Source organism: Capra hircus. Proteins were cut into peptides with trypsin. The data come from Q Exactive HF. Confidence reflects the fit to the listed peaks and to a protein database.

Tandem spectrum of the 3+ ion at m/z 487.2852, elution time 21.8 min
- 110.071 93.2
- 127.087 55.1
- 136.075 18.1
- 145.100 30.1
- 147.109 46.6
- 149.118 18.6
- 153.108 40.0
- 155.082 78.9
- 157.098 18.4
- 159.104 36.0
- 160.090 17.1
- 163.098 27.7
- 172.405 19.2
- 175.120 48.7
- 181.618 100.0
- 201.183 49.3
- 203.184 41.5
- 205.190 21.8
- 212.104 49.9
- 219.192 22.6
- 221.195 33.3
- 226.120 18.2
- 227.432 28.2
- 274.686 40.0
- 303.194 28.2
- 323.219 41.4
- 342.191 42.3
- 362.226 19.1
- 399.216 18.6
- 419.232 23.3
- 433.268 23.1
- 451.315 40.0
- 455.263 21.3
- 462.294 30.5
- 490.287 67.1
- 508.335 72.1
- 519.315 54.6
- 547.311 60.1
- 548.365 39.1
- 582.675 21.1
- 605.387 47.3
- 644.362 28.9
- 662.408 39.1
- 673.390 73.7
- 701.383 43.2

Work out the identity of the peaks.
451.315,y1
548.365,y2
274.686,y2++
605.387,y3
303.194,y3++
662.408,y4
433.268,b2
547.311,b3
644.362,b4
701.383,b5
519.315,a3
673.390,a5

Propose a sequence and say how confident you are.
(itraq8)-AGNPGPGGPK(itraq8)
Posterior probability: 0.99
Alternatives: none

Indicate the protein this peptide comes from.
Junctophilin (JPH3, A0A452FAG6), residues 590 to 599.